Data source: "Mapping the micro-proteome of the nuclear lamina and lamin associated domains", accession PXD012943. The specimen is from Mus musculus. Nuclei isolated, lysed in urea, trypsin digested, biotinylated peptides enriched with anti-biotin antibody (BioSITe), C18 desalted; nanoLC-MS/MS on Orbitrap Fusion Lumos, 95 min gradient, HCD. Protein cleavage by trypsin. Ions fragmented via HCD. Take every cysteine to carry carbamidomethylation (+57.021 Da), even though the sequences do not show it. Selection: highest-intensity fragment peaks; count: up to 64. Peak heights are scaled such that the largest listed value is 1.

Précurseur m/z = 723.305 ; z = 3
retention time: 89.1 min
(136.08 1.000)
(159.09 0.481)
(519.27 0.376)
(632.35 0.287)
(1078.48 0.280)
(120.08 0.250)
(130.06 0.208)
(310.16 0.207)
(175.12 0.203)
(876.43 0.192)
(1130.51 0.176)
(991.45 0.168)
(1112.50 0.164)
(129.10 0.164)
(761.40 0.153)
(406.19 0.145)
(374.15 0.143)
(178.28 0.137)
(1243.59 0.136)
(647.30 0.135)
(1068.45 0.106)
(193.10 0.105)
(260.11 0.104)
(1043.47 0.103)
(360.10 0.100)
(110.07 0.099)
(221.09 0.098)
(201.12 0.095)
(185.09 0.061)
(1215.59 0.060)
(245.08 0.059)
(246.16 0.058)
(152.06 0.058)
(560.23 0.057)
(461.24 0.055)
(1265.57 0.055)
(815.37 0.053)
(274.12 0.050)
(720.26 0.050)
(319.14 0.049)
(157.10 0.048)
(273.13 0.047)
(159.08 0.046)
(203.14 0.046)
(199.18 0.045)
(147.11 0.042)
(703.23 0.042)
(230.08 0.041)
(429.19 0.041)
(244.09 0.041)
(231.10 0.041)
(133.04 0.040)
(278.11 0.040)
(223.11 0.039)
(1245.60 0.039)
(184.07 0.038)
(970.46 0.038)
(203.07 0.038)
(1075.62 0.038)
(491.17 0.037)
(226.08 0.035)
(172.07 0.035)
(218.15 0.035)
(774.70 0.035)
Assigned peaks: y1 175.12 | y2 246.16 | y3 406.19 | y4 519.27 | y5 632.35 | y6 761.40 | y7 876.43 | y8 991.45 | y9 1078.48 | b2 260.11 | b3 374.15 | b4 560.23 | b5 720.26 | b5-NH3 703.23 | int. DDE 360.10 | int. QNW 429.19 | C(cam) immonium 133.04 | W immonium 159.09
Candidate peptides:
1. MQNWCPSWSDDEIICAR, 0.99
Modifications: only the fixed ones
Protein match: Eukaryotic translation initiation factor 2A (Eif2a, Q8BJW6)
Protein positions: 128-144
Precursor neutral mass: 2166.893 Da
Order not shown by the fragments: M1-Q2, P6-W8